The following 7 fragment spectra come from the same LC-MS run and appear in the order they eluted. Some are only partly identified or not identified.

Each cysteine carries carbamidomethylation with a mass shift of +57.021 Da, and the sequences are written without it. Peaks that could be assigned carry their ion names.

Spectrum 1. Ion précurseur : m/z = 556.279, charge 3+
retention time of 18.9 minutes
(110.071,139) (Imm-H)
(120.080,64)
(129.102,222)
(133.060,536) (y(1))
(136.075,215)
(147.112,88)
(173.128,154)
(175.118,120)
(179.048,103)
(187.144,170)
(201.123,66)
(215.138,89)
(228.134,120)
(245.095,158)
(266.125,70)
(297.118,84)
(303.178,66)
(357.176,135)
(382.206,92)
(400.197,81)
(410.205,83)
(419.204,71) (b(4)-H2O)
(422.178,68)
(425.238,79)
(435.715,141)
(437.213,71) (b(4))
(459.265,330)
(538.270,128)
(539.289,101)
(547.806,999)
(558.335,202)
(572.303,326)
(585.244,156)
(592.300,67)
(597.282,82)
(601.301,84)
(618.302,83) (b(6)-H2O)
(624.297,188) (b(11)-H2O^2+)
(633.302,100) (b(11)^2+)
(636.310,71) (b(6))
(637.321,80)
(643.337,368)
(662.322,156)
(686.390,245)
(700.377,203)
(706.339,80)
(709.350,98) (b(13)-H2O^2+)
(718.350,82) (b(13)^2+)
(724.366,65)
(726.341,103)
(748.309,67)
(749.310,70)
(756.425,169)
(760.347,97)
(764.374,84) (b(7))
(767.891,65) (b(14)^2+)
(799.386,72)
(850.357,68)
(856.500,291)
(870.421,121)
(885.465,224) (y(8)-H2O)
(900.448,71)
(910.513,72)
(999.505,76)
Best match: EGIHAQQKEPM(ox)IGVN (0.75); alternatively EGIHAQQKEP(ox)MIGVN (0.05)
The doubt is over which residue is modified.

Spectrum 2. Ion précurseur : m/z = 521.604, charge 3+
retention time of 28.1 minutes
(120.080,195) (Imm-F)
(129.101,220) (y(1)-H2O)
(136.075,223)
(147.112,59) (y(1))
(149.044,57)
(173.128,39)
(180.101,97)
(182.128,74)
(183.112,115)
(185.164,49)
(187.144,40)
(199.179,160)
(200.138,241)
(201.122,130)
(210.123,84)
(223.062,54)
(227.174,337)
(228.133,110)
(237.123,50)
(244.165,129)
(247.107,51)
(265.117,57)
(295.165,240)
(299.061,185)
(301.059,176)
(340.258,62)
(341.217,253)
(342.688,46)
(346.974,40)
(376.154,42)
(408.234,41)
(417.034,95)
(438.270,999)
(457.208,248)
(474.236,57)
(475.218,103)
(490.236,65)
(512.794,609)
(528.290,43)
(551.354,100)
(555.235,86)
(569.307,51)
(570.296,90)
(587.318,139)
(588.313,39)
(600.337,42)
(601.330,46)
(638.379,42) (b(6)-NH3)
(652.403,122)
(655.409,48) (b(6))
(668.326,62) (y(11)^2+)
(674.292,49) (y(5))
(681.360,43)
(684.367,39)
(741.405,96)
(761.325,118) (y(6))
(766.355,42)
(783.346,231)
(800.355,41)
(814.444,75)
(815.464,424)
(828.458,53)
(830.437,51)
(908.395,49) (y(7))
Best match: KVLSLNFSECHTK (0.80)

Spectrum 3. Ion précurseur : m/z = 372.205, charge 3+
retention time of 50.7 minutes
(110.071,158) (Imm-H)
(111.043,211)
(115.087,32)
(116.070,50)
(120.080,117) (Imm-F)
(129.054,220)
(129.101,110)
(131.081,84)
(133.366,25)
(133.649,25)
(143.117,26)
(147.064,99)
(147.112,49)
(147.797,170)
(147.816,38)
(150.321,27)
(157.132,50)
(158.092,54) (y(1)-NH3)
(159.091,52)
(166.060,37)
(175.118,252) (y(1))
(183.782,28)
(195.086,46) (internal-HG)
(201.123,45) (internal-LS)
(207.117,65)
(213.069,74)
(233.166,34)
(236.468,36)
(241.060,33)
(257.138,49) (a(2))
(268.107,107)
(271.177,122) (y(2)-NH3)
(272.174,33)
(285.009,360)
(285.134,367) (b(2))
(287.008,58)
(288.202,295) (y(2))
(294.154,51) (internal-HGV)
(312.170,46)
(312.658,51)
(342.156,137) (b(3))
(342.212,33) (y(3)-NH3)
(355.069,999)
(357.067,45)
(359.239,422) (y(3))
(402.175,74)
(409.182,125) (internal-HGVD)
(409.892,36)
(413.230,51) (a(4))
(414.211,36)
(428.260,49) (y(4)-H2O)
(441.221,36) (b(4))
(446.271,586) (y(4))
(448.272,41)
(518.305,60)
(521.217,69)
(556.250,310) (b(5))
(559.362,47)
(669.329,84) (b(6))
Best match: FHGVDLSALR (0.99)
Calculated mass: 1113.5931 Da; Cleavages seen: 8 of 9; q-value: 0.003; Order not fixed by the main ion series: F1-H2

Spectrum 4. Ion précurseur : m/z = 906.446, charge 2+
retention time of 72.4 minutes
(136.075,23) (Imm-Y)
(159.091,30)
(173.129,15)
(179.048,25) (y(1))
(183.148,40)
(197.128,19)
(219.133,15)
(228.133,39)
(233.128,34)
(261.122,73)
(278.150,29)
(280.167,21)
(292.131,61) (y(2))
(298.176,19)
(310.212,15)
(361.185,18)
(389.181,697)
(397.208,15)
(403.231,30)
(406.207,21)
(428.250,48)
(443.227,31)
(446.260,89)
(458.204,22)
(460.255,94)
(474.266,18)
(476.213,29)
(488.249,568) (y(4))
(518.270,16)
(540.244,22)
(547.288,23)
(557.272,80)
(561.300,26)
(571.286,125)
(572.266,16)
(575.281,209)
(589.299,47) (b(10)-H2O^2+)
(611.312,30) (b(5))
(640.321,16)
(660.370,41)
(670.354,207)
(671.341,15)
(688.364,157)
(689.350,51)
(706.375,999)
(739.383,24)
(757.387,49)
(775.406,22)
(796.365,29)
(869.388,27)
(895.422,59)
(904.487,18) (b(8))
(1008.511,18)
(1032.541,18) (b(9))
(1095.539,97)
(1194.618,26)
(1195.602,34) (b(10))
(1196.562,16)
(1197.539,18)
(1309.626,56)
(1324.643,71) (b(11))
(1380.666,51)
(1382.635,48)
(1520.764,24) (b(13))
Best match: ERPDLPPVQYEPVLC (0.90)
Calculated mass: 1810.8924 Da; Cleavages seen: 7 of 14; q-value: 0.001; Order not fixed by the main ion series: E1-L5, P6-V8, P12-V13

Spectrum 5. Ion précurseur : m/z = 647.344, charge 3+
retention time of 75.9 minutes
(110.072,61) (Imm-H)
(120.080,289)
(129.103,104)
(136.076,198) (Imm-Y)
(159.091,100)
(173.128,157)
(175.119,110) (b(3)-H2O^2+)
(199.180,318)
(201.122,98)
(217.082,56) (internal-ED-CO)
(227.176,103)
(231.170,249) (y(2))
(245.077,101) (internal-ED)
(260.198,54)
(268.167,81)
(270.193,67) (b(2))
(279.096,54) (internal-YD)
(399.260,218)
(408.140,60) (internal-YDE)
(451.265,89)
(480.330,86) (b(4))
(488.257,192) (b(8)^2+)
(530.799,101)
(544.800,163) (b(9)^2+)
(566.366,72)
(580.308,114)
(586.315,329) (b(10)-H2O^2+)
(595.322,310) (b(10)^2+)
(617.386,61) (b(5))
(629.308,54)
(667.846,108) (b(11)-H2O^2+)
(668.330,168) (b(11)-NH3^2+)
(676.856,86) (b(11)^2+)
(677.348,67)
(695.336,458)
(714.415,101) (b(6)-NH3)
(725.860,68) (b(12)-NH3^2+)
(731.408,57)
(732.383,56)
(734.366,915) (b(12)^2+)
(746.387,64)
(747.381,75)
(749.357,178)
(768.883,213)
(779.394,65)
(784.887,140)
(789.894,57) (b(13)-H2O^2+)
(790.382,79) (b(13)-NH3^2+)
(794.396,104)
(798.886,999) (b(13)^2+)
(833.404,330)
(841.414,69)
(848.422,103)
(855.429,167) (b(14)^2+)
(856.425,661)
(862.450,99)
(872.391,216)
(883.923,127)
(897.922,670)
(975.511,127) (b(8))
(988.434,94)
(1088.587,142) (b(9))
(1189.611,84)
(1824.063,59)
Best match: RIPIHNEDITYDELVL (0.99)
Calculated mass: 1939.0051 Da; Cleavages seen: 10 of 15; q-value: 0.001; Order not fixed by the main ion series: R1-I2, P3-I4, N6-D8, V15-L16

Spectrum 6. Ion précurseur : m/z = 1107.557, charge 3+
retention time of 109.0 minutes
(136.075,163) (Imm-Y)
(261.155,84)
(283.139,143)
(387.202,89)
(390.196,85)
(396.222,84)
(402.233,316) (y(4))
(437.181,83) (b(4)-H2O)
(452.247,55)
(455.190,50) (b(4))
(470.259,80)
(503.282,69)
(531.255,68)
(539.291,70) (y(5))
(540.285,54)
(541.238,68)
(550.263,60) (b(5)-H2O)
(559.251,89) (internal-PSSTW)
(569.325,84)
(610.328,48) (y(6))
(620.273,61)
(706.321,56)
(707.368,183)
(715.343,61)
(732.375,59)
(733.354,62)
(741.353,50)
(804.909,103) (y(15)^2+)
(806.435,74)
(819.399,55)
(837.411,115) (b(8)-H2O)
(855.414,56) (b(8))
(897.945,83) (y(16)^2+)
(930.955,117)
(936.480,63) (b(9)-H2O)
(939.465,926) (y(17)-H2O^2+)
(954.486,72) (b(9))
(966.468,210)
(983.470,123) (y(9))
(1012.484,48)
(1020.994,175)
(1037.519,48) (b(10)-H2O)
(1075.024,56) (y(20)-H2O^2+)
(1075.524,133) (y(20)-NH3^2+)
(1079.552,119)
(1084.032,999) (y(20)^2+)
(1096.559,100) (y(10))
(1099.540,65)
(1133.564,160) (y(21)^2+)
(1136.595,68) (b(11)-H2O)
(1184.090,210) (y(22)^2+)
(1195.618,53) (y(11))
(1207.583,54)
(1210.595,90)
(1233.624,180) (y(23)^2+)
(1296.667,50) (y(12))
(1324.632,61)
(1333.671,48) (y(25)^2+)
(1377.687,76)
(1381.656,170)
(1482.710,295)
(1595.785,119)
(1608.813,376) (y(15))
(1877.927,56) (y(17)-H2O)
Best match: GFYSLSSLVTVPSSTWPSQTVICNVAHPASK (0.99)
Calculated mass: 3319.6547 Da; Cleavages seen: 15 of 30; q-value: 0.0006; Order not fixed by the main ion series: G1-S4, L5-S6, S7-L8, P12-T15, P17-Q19, C23-V25, P28-K31

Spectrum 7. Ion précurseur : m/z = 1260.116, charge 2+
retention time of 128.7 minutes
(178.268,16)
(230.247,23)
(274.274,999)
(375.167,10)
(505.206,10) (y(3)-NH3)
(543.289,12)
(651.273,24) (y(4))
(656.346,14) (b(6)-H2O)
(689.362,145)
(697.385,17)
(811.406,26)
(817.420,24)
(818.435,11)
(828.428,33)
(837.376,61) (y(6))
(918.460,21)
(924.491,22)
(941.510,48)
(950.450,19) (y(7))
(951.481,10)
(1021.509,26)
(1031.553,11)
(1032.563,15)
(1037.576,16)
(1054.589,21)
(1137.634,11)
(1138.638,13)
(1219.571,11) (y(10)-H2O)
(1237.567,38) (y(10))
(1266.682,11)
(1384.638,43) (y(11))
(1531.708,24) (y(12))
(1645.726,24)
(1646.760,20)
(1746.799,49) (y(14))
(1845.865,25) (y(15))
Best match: VSLTCLVTNFFSEAISVEW(diox)ER (0.85)
Calculated mass: 2518.2050 Da; Cleavages seen: 8 of 20; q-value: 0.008; Order not fixed by the main ion series: V1-L6, T8-N9, S12-A14, S16-V17, E18-R21

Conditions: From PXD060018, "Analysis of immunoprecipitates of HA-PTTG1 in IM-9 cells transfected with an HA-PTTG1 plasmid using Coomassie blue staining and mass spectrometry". This sample is of Homo sapiens origin. Enzyme: trypsin. Which instrument and fragmentation? LTQ Orbitrap and HCD.